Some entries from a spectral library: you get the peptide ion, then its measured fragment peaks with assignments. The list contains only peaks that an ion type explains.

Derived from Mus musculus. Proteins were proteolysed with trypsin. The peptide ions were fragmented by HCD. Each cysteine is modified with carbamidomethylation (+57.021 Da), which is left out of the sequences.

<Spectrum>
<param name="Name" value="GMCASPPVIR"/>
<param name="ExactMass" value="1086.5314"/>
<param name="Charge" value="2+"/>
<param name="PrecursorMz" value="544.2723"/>
<msms>
  <Peak mz="133.043" intensity="76" annotation="immonium C(cam)"/>
  <Peak mz="161.074" intensity="28" annotation="a(2)"/>
  <Peak mz="175.119" intensity="16" annotation="y(1)"/>
  <Peak mz="189.069" intensity="12" annotation="b(2)"/>
  <Peak mz="204.080" intensity="18" annotation="int(CA-CO)"/>
  <Peak mz="232.075" intensity="18" annotation="int(CA)"/>
  <Peak mz="291.192" intensity="9" annotation="y(5) 2+"/>
  <Peak mz="319.107" intensity="14" annotation="int(CAS)"/>
  <Peak mz="349.100" intensity="16" annotation="b(3)"/>
  <Peak mz="484.325" intensity="15" annotation="y(4)"/>
  <Peak mz="564.350" intensity="10" annotation="y(5)-NH3"/>
  <Peak mz="581.377" intensity="100" annotation="y(5)"/>
  <Peak mz="668.409" intensity="89" annotation="y(6)"/>
  <Peak mz="739.447" intensity="70" annotation="y(7)"/>
  <Peak mz="899.477" intensity="42" annotation="y(8)"/>
</msms>
</Spectrum>
Conf.: 99%